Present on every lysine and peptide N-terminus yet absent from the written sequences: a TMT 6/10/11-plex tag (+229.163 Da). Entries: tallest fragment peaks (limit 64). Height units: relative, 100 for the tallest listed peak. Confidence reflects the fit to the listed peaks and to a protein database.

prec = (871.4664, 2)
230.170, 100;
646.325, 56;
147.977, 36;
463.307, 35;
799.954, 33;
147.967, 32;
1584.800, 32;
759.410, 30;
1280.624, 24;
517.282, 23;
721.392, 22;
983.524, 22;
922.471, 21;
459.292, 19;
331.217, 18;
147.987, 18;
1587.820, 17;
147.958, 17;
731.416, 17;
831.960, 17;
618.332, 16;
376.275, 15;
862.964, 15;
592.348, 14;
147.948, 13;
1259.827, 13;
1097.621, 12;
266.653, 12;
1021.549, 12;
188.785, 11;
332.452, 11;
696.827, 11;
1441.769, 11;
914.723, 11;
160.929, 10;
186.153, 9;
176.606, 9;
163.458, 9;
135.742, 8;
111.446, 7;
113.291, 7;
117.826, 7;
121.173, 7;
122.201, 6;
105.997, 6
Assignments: y1 +K (376.275) | y2 +S (463.307) | y3 +E (592.348) | y4 +E (721.392) | y6 +YV (983.524) | b1 +T (331.217) | b3 +GE (517.282) | b4 +E (646.325) | b5 +I (759.410) | b6 +Y (922.471) | a4 (618.332) | a5 (731.416) | whole tag (230.170)
Match: TGEEIYVEESK
How sure: 99%
Alternatives: none in contention
PTMs: only the fixed ones | Calculated mass: 1740.9187 Da | Precursor mass error: -0.3 ppm | Bonds covered: 9 of 10 | From protein: Mitochondrial proton/calcium exchanger protein (LETM1, A0A8C0QPW4) | Protein positions: 697-707 | Species: Canis lupus | Stretches of unproven order: G2-E3

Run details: Source species: Canis lupus familiaris. The protein sample was treated with trypsin for digestion. Analysis was carried out on Orbitrap Fusion Lumos.